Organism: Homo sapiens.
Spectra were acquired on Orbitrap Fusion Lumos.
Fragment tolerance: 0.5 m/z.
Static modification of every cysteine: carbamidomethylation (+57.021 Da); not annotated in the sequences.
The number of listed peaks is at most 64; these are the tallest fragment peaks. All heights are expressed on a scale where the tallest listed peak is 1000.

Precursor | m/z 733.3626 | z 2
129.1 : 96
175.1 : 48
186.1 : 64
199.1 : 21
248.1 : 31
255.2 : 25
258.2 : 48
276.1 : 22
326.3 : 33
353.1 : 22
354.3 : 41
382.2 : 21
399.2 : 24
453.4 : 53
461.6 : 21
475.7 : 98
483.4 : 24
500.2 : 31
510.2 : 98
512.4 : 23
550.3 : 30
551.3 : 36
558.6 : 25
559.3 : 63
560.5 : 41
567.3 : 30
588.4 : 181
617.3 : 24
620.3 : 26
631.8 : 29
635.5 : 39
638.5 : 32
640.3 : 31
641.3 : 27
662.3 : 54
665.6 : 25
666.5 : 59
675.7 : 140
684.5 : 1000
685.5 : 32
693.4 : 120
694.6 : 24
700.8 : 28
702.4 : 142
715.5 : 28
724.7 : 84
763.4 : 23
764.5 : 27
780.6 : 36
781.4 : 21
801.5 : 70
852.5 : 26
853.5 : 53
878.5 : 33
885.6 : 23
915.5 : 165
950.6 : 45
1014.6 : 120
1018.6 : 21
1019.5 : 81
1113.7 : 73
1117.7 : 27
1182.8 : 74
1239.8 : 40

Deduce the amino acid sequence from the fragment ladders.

The precursor has m/z 733.3626 and charge 2+, which gives a neutral mass of 1464.711 Da.

y series from the C-terminal end, starting value H2O + H+ (19.018):
y1 175.1: +156.1 = R
y2 276.1: +101.0 = T
y(n) 588.4: +312.3 = possibly R + R
y(n) 702.4: +114.0 = N
y(n) 801.5: +99.1 = V
y(n) 915.5: +114.0 = N
y(n) 1014.6: +99.1 = V
y(n) 1113.7: +99.1 = V
Remainder from the last y ion to MH+: 352.0 = an unread stretch

From a start of one proton (1.007), the b ions read from the N-terminal end:
b2 186.1: +185.1 = a mass that would fit A + N, or G + K/Q
b(n) 353.1: +167.0 = an unread stretch
b(n) 551.3: +198.2 = a mass that would fit P + T, or V + V
b(n) 764.5: +213.2 = a mass that would fit G + R, or N + V
b(n) 878.5: +114.0 = N

So far the sequence reads [185.1 Da][167.0 Da]VVNVN[312.3 Da]TR, with masses in place of the unread parts.

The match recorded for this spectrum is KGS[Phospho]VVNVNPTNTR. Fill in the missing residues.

Gap 185.1 -> KG (185.116)
Gap 167.0 -> S[Phospho] (166.998)
Gap 312.3 -> PTN (312.143)
Peptide mass: 1464.709 Da (calculated).

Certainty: 0.99
Ion assignments:
684.5,precursor-H3PO4(2+)
588.4,y5
915.5,y8
702.4,y6
1014.6,y9
724.7,precursor-H2O(2+)
1182.8,y11-H3PO4
1113.7,y10
801.5,y7
186.1,b2
666.5,b7-H3PO4
453.4,b5-H3PO4
258.2,y2-H2O
175.1,y1
354.3,b4-H3PO4
1239.8,y12-H3PO4
551.3,b5
780.6,b8-H3PO4
878.5,b8
567.3,b6-H3PO4
764.5,b7
620.3,y12-H3PO4(2+)
255.2,b3-H3PO4
353.1,b3
276.1,y2
781.4,b8-H3PO4 13C